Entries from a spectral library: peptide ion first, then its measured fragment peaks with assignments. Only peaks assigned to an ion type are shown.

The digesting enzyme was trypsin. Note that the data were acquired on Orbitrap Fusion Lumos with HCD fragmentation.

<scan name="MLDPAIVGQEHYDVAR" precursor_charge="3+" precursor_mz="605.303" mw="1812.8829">
<msms>
<p mz="217.137" rel_int="100" assignment="a2"/>
<p mz="1074.495" rel_int="52" assignment="y9"/>
<p mz="284.124" rel_int="49" assignment="int(DPA)"/>
<p mz="587.286" rel_int="43" assignment="y10++"/>
<p mz="727.873" rel_int="39" assignment="y13++"/>
<p mz="1173.563" rel_int="34" assignment="y10"/>
<p mz="169.097" rel_int="31" assignment="int(PA)"/>
<p mz="537.752" rel_int="29" assignment="y9++"/>
<p mz="282.181" rel_int="26" assignment="int(PAI)"/>
<p mz="643.828" rel_int="26" assignment="y11++"/>
<p mz="245.132" rel_int="22" assignment="b2"/>
<p mz="760.373" rel_int="22" assignment="y6"/>
<p mz="345.224" rel_int="21" assignment="y3"/>
<p mz="360.159" rel_int="20" assignment="b3"/>
<p mz="397.208" rel_int="18" assignment="int(LDPA)"/>
<p mz="104.053" rel_int="17" assignment="immonium M"/>
<p mz="679.347" rel_int="16" assignment="y12++"/>
<p mz="889.416" rel_int="16" assignment="y7"/>
<p mz="623.315" rel_int="15" assignment="y5"/>
<p mz="485.585" rel_int="12" assignment="y13+++"/>
<p mz="213.087" rel_int="10" assignment="int(DP)"/>
<p mz="460.252" rel_int="9" assignment="y4"/>
<p mz="141.102" rel_int="9" assignment="int(PA-CO)"/>
<p mz="1017.474" rel_int="8" assignment="y8"/>
<p mz="175.119" rel_int="8" assignment="y1"/>
<p mz="785.387" rel_int="7" assignment="y14++"/>
<p mz="381.250" rel_int="6" assignment="int(PAIV)"/>
<p mz="1286.648" rel_int="5" assignment="y11"/>
<p mz="380.690" rel_int="5" assignment="y6++"/>
<p mz="185.092" rel_int="5" assignment="int(DP-CO)"/>
<p mz="246.156" rel_int="5" assignment="y2"/>
<p mz="500.730" rel_int="4" assignment="y8-NH3++"/>
</msms>
</scan>
Confidence in the match: 99%